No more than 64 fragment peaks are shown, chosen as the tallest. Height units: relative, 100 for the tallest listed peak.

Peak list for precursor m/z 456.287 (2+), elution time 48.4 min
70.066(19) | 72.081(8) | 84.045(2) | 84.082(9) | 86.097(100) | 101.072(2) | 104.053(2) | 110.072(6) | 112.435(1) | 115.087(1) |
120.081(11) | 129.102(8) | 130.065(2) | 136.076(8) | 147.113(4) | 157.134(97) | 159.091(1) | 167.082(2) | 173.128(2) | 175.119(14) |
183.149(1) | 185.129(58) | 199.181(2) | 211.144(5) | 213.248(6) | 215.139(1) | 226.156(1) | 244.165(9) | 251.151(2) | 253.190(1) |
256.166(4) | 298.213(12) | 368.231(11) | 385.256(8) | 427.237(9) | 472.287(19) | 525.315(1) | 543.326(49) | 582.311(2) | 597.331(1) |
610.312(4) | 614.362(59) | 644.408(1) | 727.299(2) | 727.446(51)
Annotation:
70.066: immonium P
86.097: immonium L/I
157.134: a2
175.119: y1
183.149: PL-CO internal
185.129: b2
211.144: PL internal
256.166: LAA internal
298.213: b3
368.231: y3-NH3
385.256: y3
472.287: y4
525.315: y5-H2O
543.326: y5
597.331: y6-NH3
614.362: y6
727.446: y7
Top candidate: AILAASPLR
Estimated probability: 0.99
PTMs: none
Elemental formula: C41H74N12O11
Theoretical neutral mass: 910.5600 Da
Bonds covered: 6 of 8
From protein: Succinate--CoA ligase [ADP-forming] subunit beta, mitochondrial (DPMN_137874, A0A9D4G698)
Residues: 404-412
Protein's organism: Dreissena polymorpha
Observed mass: 910.559 Da
Stretches of unproven order: A1-I2, P7-L8

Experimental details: The sample was taken from Dreissena polymorpha. Digestion: trypsin. The instrument in this experiment was Q Exactive.